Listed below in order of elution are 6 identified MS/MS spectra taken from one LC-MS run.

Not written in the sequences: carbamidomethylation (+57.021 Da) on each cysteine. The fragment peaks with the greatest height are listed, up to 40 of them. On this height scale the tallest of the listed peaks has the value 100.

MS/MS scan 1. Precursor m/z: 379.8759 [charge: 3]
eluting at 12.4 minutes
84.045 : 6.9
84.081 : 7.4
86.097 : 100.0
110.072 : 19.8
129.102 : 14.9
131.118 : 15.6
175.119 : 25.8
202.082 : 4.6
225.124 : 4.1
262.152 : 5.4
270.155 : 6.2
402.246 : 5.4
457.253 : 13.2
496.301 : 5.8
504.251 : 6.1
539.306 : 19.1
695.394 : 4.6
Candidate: LQNSGVHNIR
P(correct): 0.90
Modifications: none
Formula: C47H80N18O15
Precursor error: +0.7 ppm
Intensity explained: 77%
Cleavages seen: 4 of 9
Annotated peaks: 175.119 y1 | 402.246 y3 | 539.306 y4 | 270.155 y4^2+ | 695.394 y6 | 504.251 y9-17^2+ | 225.124 b2-17 | 202.082 int(NS) | 84.045 imm Q-17 | 86.097 imm L/I | 110.072 imm H

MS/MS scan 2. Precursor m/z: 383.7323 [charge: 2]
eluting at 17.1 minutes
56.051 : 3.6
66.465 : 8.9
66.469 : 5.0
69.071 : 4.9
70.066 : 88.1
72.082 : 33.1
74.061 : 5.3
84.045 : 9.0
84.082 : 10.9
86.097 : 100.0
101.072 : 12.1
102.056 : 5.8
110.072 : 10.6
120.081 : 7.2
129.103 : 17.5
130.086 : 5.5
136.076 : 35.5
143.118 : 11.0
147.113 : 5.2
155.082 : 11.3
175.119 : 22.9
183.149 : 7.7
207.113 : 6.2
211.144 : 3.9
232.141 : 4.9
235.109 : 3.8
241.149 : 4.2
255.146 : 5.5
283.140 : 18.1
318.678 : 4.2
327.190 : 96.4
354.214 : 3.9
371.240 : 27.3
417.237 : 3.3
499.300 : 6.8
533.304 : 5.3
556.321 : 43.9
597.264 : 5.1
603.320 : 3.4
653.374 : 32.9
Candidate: IPGQPVR
P(correct): 0.99
Modifications: none
Formula: C34H59N11O9
Precursor error: +0.4 ppm
Intensity explained: 74%
Cleavages seen: 5 of 6
Annotated peaks: 175.119 y1 | 371.240 y3 | 499.300 y4 | 556.321 y5 | 653.374 y6 | 327.190 y6^2+ | 211.144 b2 | 354.214 y3-17 | 318.678 y6-17^2+ | 183.149 a2 | 155.082 int(PG) | 283.140 int(PGQ) | 70.066 imm P | 72.082 imm V | 84.045 imm Q-17 | 86.097 imm L/I | 101.072 imm Q

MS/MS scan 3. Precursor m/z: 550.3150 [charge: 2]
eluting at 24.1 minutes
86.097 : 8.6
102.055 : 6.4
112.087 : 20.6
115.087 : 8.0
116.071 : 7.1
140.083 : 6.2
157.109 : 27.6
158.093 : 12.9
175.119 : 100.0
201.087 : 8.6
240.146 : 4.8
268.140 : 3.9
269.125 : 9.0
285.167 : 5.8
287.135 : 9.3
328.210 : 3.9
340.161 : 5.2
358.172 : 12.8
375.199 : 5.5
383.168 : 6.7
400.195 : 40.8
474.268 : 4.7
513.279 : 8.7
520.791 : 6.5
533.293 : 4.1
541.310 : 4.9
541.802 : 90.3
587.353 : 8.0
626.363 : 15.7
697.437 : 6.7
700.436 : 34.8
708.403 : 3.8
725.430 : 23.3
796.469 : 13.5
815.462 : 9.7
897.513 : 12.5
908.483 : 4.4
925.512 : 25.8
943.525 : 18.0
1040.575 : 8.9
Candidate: RQDILVAER
P(correct): 0.99
Modifications: none
Formula: C46H82N16O15
Precursor error: +0.8 ppm
Intensity explained: 90%
Cleavages seen: 8 of 8
Annotated peaks: 175.119 y1 | 375.199 y3 | 474.268 y4 | 587.353 y5 | 700.436 y6 | 815.462 y7 | 943.525 y8 | 285.167 b2 | 400.195 b3 | 513.279 b4 | 626.363 b5 | 725.430 b6 | 796.469 b7 | 925.512 b8 | 157.109 y1-18 | 158.093 y1-17 | 287.135 y2-17 | 358.172 y3-17 | 268.140 b2-17 | 383.168 b3-17 | 708.403 b6-17 | 908.483 b8-17 | 697.437 a6 | 897.513 a8 | 541.310 prec-18^2+ | 541.802 prec-17^2+ | 201.087 int(AE) | 86.097 imm L/I | 102.055 imm E | 112.087 imm R-17

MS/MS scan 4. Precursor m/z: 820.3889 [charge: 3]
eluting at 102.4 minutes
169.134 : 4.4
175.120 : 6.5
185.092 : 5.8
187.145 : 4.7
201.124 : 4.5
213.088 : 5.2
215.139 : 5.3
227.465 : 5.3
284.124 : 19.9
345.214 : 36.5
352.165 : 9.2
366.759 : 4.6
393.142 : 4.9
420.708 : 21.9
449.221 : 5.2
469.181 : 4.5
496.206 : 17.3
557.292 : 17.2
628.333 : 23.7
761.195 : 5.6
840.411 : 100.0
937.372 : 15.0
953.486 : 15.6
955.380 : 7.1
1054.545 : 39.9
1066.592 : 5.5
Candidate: FGFPGSFSYDNSVTLPDAPDPTK
P(correct): 0.90
Modifications: none
Formula: C113H159N25O37
Precursor error: +4.9 ppm
Intensity explained: 85%
Cleavages seen: 8 of 22
Annotated peaks: 345.214 y3 | 557.292 y5 | 628.333 y6 | 840.411 y8 | 420.708 y8^2+ | 953.486 y9 | 1054.545 y10 | 352.165 b3 | 449.221 b4 | 185.092 int(PD-28) | 187.145 int(TL-28) | 201.124 int(VT) | 213.088 int(PD) | 215.139 int(TL) | 284.124 int(PDA) | 393.142 int(YDN) | 496.206 int(PDAPD)

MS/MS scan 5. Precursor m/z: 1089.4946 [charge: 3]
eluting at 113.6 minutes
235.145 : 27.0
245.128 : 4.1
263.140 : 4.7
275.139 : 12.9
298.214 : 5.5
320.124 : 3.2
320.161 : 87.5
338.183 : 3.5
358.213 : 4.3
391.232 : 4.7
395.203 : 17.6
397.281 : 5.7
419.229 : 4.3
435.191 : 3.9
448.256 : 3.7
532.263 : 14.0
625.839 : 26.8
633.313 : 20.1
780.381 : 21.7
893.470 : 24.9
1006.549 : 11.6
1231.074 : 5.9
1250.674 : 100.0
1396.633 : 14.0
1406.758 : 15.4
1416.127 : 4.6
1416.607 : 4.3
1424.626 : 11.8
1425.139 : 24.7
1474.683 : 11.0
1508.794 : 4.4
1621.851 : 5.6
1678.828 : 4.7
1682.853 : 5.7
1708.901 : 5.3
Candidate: GVYVGDSEFDEECASNTGVPFLLFTHGYR
P(correct): 0.90
Modifications: only the fixed ones
Formula: C146H208N36O48S
Precursor error: -1.3 ppm
Intensity explained: 84%
Cleavages seen: 12 of 28
Annotated peaks: 338.183 y2 | 395.203 y3 | 532.263 y4 | 633.313 y5 | 780.381 y6 | 893.470 y7 | 1006.549 y8 | 1250.674 y10 | 625.839 y10^2+ | 1406.758 y12 | 1621.851 y14 | 1424.626 y25^2+ | 320.161 b3 | 419.229 b4 | 1416.127 y25-17^2+ | 391.232 a4 | 235.145 int(VY-28) | 245.128 int(PF) | 263.140 int(VY) | 358.213 int(PFL) | 435.191 int(YVGD) | 1425.139 y25^2+ M+1

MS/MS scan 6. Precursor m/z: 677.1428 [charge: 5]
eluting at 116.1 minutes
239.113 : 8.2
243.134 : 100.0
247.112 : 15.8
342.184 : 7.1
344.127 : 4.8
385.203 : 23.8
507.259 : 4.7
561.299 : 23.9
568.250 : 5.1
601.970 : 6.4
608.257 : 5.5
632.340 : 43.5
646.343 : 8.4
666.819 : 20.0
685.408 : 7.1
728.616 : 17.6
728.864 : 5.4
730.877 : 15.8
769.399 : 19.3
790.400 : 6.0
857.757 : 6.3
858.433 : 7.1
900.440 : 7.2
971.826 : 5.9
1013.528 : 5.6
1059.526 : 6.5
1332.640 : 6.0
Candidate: IEIDPMITHTLSLDDINKGFDLMHAGESIR
P(correct): 0.90
Modifications: none
Formula: C147H237N39O48S2
Precursor error: +0.9 ppm
Intensity explained: 77%
Cleavages seen: 10 of 29
Annotated peaks: 561.299 y5 | 632.340 y6 | 769.399 y7 | 385.203 y7^2+ | 900.440 y8 | 1013.528 y9 | 507.259 y9^2+ | 1332.640 y12 | 666.819 y12^2+ | 730.877 y13^2+ | 1059.526 y19^2+ | 243.134 b2 | 790.400 b14^2+ | 239.113 int(TH) | 342.184 int(PMI) | 344.127 int(DPM)

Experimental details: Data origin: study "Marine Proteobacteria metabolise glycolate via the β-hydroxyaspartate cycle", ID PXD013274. The sample under study is from Paracoccus denitrificans PD1222. The study asks how marine Proteobacteria assimilate glyoxylate derived from glycolate, and proposes the β-hydroxyaspartate cycle. The proteome of Paracoccus denitrificans grown on glycolate was compared with growth on succinate, with four replicate cultures per carbon source. Recorded for this sample: strain: PD1222; material: cells; time: mid-exponential phase; extract: SDS lysate, tryptic peptides (SP3). The sample was digested using trypsin. Spectrometer: Q Exactive.